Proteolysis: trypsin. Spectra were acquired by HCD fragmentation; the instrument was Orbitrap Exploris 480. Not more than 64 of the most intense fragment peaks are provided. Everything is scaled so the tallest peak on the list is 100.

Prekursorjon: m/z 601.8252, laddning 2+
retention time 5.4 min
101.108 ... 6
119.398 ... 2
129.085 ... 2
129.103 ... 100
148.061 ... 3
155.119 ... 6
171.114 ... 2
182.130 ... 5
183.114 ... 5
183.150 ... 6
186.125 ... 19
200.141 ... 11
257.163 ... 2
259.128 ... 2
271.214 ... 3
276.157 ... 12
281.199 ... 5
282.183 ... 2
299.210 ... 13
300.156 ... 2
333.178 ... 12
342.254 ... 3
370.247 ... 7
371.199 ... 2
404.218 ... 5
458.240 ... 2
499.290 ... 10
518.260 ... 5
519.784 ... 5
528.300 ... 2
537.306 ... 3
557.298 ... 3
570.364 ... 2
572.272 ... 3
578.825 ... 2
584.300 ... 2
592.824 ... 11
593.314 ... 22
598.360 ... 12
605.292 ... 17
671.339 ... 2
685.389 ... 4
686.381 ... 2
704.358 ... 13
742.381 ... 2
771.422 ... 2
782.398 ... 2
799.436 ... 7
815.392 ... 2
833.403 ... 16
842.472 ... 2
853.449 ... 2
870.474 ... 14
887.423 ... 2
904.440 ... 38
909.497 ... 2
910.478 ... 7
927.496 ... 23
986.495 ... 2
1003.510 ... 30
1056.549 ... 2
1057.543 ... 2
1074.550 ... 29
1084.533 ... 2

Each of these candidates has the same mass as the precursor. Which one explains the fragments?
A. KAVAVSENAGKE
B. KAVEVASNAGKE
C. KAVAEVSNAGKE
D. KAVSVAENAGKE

Answer: C
Matched b and y ion counts: 17 for A, 17 for B, 21 for C and 15 for D.

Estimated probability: 99%
What each peak is: 148.061 [y1 +E] | 276.157 [y2 +K] | 333.178 [y3 +G] | 404.218 [y4 +A] | 518.260 [y5 +N] | 605.292 [y6 +S] | 704.358 [y7 +V] | 833.403 [y8 +E] | 904.440 [y9 +A] | 1003.510 [y10 +V] | 1074.550 [y11 +A] | 200.141 [b2 +KA] | 299.210 [b3 +V] | 370.247 [b4 +A] | 499.290 [b5 +E] | 598.360 [b6 +V] | 685.389 [b7 +S] | 799.436 [b8 +N] | 870.474 [b9 +A] | 927.496 [b10 +G] | 528.300 [b11++ +K] | 259.128 [y2-NH3] | 815.392 [y8-H2O] | 887.423 [y9-NH3] | 182.130 [b2-H2O] | 183.114 [b2-NH3] | 281.199 [b3-H2O] | 282.183 [b3-NH3] | 853.449 [b9-NH3] | 519.784 [b11-NH3++] | 101.108 [a1] | 271.214 [a3] | 342.254 [a4] | 570.364 [a6] | 842.472 [a9] | 592.824 [p-H2O++] | 593.314 [p-NH3++] | 171.114 [int(AV)] | 186.125 [int(GK)] | 257.163 [int(AGK)] | 300.156 [int(VAE)]